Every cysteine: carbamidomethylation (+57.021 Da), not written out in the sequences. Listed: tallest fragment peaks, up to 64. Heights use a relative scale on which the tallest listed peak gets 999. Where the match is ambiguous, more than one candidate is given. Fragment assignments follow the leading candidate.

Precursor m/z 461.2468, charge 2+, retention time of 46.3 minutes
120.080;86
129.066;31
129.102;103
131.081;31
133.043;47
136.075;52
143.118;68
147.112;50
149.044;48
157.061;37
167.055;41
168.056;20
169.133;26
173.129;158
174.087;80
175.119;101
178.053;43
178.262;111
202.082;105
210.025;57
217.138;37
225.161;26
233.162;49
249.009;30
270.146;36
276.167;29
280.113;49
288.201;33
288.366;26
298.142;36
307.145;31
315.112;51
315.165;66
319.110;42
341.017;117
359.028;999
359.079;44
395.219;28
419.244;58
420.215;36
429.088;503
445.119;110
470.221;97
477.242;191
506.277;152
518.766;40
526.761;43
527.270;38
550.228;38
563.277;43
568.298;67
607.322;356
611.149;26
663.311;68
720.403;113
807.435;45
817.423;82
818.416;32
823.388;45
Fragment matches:
- y1 +R, 175.119
- y2 +L, 288.201
- y3 +M, 419.244
- y4 +S, 506.277
- y5 +T, 607.322
- y6 +L, 720.403
- y7 +S, 807.435
- b2 +NS, 202.082
- b3 +L, 315.165
- y7-H2O^2, 395.219
- b3-NH3, 298.142
- a2, 174.087
Best candidate: NSLTSMLR - good
Modifications: none; Monoisotopic mass: 920.4750 Da; Share of listed intensity explained: 23%; Backbone bonds with an ion: 7 of 7; Protein: P2Y purinoceptor 12 (P2ry12, Q9CPV9); Residues: 313-320

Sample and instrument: The sample was taken from Mus musculus. Sample conditions: material: brain; time: adult; extract: 80S ribosome (monosome) proteins. The protease used was trypsin. Instrument used: Orbitrap Fusion Lumos. Fragmentation used: HCD.